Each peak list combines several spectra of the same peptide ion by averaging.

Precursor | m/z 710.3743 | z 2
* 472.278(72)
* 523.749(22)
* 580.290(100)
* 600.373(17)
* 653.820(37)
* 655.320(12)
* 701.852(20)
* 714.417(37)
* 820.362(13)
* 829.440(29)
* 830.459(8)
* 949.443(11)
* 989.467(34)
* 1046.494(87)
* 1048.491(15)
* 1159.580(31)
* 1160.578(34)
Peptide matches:
  IFLGC[+57.0215]DNKPLSR	99%
Modified residues: carbamidomethylation on C5 | Calculated mass: 1418.7340 Da | Explained intensity: 92% | Backbone bonds with an ion: 8 of 11 | Order not shown by the fragments: P9-R12
Assignments: y10++ at 580.290; y9+ at 1046.494; y4+ at 472.278; y11++ at 653.820; y6+ at 714.417; y10+ isotope at 1160.578; y8+ at 989.467; y10+ at 1159.580; y7+ at 829.440; y9++ at 523.749; precursor-NH3++ at 701.852; y5+ at 600.373; b7+ at 820.362

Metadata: Derived from Zea mays. For these spectra the fragmentation method was CID.